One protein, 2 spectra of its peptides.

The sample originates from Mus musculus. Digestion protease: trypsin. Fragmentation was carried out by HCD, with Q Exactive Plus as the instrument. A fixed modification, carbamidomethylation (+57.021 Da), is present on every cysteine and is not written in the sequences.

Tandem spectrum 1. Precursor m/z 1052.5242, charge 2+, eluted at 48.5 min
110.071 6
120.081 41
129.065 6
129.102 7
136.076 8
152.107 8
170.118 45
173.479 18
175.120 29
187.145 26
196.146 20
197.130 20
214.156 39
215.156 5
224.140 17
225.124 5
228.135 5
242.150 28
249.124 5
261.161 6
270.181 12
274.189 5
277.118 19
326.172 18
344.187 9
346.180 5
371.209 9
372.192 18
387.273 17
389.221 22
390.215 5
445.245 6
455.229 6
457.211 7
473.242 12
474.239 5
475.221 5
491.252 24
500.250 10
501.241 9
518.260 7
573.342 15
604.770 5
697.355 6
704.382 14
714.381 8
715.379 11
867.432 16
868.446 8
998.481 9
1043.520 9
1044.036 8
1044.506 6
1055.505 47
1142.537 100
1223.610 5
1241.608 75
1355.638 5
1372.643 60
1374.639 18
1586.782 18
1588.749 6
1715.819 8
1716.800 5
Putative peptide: QLFEK[hydroxyisobutyryl]MVSGMYMGELVR (good, 90%)
Identified fragments:
- 120.081: Imm-F
- 136.076: Imm-Y
- 175.120: y1
- 214.156: a2
- 224.140: b2-H2O
- 225.124: b2-NH3
- 242.150: b2
- 249.124: int FE-CO
- 261.161: int LF
- 274.189: y2
- 277.118: int FE
- 346.180: int K[hydroxyisobutyryl]M
- 371.209: b3-H2O
- 372.192: b3-NH3
- 387.273: y3
- 389.221: b3
- 457.211: int EK[hydroxyisobutyryl]M-H2O
- 473.242: int FEK[hydroxyisobutyryl]-H2O
- 475.221: int EK[hydroxyisobutyryl]M
- 491.252: int FEK[hydroxyisobutyryl]
- 500.250: b4-H2O
- 501.241: b4-NH3
- 518.260: b4
- 573.342: y5
- 704.382: y6
- 714.381: b5-H2O
- 715.379: b5-NH3
- 867.432: y7
- 998.481: y8
- 1043.520: precursor-H2O^2+
- 1055.505: y9
- 1142.537: y10
- 1223.610: y11-H2O
- 1241.608: y11
- 1355.638: y12-NH3
- 1372.643: y12
- 1586.782: y13
- 1588.749: b13
- 1715.819: y14

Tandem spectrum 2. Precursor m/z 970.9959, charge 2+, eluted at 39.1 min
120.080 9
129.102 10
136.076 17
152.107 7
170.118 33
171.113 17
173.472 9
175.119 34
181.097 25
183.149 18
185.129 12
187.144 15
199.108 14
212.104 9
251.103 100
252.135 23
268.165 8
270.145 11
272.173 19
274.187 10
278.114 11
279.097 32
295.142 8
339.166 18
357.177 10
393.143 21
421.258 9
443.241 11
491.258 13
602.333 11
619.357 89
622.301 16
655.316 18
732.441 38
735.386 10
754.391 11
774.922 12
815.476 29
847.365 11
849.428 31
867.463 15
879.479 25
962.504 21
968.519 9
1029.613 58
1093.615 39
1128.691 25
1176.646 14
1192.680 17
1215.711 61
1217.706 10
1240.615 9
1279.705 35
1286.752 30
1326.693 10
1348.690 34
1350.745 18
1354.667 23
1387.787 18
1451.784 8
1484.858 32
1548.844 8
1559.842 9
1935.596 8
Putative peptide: DYNPTASVK[hydroxyisobutyryl]M[Oxidation]LPTFVR (good, 90%)
Identified fragments:
- 120.080: Imm-F
- 136.076: Imm-Y
- 175.119: y1
- 251.103: a2
- 252.135: int PTA-H2O
- 270.145: int PTA
- 274.187: y2
- 279.097: b2
- 357.177: int PTAS
- 393.143: b3
- 421.258: y3
- 602.333: y5-NH3
- 619.357: y5
- 732.441: y6
- 774.922: y13^2+
- 815.476: y7-CH4SO
- 879.479: y7
- 1029.613: y8-CH4SO
- 1093.615: y8
- 1192.680: y9
- 1215.711: y10-CH4SO
- 1279.705: y10
- 1286.752: y11-CH4SO
- 1350.745: y11
- 1387.787: y12-CH4SO
- 1451.784: y12
- 1484.858: y13-CH4SO
- 1548.844: y13

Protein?
Hexokinase-1 (Hk1, P17710).

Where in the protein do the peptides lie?
DYNPTASVKMLPTFVR (110-125), QLFEKMVSGMYMGELVR (347-363).

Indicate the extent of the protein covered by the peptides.
33/974 residues (3%).